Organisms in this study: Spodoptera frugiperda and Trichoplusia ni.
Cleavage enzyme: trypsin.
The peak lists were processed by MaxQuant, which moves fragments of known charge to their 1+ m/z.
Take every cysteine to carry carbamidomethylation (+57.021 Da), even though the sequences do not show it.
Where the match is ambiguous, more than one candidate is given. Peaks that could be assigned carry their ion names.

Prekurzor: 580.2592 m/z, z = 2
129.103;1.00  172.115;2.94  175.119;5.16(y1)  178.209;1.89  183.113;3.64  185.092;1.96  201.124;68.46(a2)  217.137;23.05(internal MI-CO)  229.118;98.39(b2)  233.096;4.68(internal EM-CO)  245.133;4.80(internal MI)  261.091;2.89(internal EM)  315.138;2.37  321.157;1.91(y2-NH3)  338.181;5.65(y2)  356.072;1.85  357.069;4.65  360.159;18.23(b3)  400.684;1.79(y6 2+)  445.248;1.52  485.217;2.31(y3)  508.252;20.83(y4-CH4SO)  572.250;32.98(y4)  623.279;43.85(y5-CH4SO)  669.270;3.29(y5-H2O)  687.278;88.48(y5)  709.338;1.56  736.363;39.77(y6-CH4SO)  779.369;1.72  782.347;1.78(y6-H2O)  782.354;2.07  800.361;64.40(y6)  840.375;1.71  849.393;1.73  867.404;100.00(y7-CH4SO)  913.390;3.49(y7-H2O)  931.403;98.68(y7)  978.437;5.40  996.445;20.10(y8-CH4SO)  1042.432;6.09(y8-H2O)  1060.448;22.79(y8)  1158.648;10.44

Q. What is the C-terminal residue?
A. Arginine, written R.

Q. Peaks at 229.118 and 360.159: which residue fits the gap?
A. The peaks are 131.041 apart, matching methionine (M) with residue mass 131.040.

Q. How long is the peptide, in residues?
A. Residue count: 9.

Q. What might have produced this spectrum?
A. VEMIDSM(ox)YR (99%)

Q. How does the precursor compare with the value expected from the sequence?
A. Error in ppm: -0.9 (calculated m/z 580.2597).